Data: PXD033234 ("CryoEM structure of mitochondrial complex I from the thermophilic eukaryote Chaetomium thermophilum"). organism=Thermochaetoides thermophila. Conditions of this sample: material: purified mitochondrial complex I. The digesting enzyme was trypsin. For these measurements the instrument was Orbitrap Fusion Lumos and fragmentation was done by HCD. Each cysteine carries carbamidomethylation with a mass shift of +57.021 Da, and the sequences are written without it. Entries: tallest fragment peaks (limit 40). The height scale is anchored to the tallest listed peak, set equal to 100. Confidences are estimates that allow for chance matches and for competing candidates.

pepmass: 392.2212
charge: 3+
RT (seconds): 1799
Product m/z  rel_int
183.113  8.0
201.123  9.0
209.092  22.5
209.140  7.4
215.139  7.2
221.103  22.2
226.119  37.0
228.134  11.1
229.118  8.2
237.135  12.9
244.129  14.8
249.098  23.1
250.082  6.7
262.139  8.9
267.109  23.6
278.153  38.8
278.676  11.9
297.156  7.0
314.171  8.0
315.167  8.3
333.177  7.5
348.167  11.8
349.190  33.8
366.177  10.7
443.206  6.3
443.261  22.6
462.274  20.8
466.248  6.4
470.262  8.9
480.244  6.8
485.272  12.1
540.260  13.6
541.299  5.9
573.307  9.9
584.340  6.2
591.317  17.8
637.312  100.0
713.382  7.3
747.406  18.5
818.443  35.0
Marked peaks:
y2 +MK 278.153
y3 +A 349.190
y4 +L 462.274
y5 +E 591.317
y7 +GV 747.406
y8 +A 818.443
b2 +LD 229.118
b5 +KAG 485.272
b6 +V 584.340
b7 +E 713.382
y5-18 573.307
a2 201.123
int AGV 228.134
int ELA 314.171
int DKA 315.167
Peptide matches:
#1 LDKAGVELAMK [confident]
PTMs: none
Mass error: -0.8 ppm
Species: Chaetomium thermophilum